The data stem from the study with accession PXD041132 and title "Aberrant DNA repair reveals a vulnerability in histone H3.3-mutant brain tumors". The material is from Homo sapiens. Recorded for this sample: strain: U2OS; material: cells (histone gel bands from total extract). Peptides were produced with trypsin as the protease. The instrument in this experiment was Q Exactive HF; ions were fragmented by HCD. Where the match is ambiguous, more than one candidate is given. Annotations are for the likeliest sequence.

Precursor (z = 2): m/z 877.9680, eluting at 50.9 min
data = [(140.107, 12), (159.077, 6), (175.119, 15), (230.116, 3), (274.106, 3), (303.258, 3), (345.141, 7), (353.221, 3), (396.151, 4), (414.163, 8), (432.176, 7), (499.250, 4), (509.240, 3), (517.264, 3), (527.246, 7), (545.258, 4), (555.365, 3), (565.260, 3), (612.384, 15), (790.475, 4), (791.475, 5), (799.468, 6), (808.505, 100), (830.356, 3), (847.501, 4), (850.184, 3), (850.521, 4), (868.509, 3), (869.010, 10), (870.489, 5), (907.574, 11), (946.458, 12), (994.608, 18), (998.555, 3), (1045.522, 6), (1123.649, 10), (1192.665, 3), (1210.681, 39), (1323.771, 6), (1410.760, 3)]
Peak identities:
y1 175.119
y4 555.365
y5 612.384
y7 808.505
y8 907.574
y9 994.608
y10 1123.649
y11 1210.681
y12 1323.771
b2 159.077
b3 230.116
b4 345.141
b5 432.176
b6 545.258
y7-NH3 791.475
y11-H2O 1192.665
b5-H2O 414.163
b6-H2O 527.246
b9-H2O 830.356
a6 517.264
int(ADS) 274.106
int(VPVG) 353.221
Suggested sequence: SAADSISESVPVGPK(+56.03)VR, 0.90
Precursor error: +0.2 ppm
Backbone bonds with an ion: 12 of 16
From protein: Ubiquitin carboxyl-terminal hydrolase 5 (USP5, P45974)
Protein positions: 779-795
Neutral mass: 1753.921 Da